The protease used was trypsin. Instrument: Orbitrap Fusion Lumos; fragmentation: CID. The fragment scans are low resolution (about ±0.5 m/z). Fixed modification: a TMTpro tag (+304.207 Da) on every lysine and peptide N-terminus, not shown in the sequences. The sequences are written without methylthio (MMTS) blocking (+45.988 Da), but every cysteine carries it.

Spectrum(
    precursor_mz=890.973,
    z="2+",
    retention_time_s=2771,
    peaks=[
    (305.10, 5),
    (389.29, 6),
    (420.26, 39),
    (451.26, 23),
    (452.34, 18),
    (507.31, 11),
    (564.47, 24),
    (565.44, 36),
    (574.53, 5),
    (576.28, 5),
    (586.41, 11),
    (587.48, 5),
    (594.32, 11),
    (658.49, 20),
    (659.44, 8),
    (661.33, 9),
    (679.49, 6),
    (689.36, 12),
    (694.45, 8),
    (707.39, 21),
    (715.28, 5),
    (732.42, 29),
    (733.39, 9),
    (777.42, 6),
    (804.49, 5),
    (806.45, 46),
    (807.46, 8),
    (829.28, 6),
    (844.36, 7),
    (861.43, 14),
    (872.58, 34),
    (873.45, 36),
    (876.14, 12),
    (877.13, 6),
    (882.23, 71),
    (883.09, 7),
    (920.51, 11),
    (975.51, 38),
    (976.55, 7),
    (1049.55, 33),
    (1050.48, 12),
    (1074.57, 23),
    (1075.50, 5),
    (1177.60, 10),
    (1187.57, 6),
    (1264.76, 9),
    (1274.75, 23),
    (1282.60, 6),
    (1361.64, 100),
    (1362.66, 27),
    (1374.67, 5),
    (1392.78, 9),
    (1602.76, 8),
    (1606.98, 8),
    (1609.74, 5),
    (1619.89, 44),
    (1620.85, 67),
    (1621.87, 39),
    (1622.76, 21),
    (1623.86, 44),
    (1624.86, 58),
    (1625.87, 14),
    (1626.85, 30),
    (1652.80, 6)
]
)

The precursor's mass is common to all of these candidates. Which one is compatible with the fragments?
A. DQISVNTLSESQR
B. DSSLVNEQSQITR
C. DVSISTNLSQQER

B fits best. Matched b and y ions: 4 for A, 19 for B and 5 for C.

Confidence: 0.99
Assigned peaks:
- y3, 389.29
- y6, 732.42
- y7, 861.43
- y8, 975.51
- y9, 1074.57
- y10, 1187.57
- y11, 1274.75
- y12, 1361.64
- b1, 420.26
- b2, 507.31
- b3, 594.32
- b4, 707.39
- b5, 806.45
- b6, 920.51
- b7, 1049.55
- b8, 1177.60
- b9, 1264.76
- b10, 1392.78
- b12, 1606.98
- y5-H2O, 586.41
- y6-NH3, 715.28
- y7-NH3, 844.36
- b3-H2O, 576.28
- b4-H2O, 689.36
- b10-H2O, 1374.67
- a4, 679.49
- parent-H2O++, 882.23
- y5-H2O iso1, 587.48
- y6 iso1, 733.39
- b5 iso1, 807.46
- y8 iso1, 976.55
- b7 iso1, 1050.48
- y9 iso1, 1075.50
- y12 iso1, 1362.66